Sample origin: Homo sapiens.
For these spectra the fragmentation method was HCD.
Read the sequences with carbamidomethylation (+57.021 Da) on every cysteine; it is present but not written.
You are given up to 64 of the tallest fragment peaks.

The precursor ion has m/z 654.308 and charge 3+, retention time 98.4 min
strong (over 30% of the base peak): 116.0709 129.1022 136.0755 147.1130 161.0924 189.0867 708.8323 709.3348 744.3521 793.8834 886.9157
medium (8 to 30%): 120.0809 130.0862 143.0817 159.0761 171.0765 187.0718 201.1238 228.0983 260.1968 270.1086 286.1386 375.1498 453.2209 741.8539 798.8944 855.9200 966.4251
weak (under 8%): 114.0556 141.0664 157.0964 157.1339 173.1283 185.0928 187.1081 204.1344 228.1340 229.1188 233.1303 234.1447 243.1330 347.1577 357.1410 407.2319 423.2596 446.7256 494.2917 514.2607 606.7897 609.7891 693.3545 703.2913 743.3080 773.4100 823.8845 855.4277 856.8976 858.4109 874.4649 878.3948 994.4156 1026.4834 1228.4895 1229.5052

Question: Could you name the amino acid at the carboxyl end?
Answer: The residue is lysine (K).

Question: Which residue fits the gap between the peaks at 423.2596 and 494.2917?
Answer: The step is 71.0321; alanine (A) has residue mass 71.0371 and matches it.

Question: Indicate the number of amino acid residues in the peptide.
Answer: 18 amino acid residues.

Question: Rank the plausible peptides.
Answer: STGEVAGFGESRCEAYLK
Chance of being right: 0.99

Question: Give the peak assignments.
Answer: 120.0809: F immonium, 129.1022: y1-H2O, 130.0862: y1-NH3, 136.0755: Y immonium, 141.0664: int. TG-H2O, 147.1130: y1, 159.0761: int. TG, 161.0924: a2, 171.0765: b2-H2O, 187.0718: int. GE, 189.0867: b2, 201.1238: int. EV-CO, 228.0983: b3-H2O, 228.1340: int. VAG, 229.1188: int. EV, 260.1968: y2, 286.1386: int. GEV, 347.1577: a4, 357.1410: b4-H2O, 375.1498: b4, 423.2596: y3, 494.2917: y4, 606.7897: y10++, 708.8323: y12++, 709.3348: y12++ M+1, 744.3521: y13++, 793.8834: y14++, 858.4109: y15++, 878.3948: y16-NH3++, 886.9157: y16++

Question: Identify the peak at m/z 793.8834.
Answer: The annotation at m/z 793.8834 is y14++, which stands for the last 14 residues (VAGFGESRCEAYLK), charge 2+.

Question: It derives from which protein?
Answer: Multifunctional protein CAD (CAD, P27708), residues 1284 to 1301.

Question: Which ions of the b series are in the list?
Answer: b2 and b4.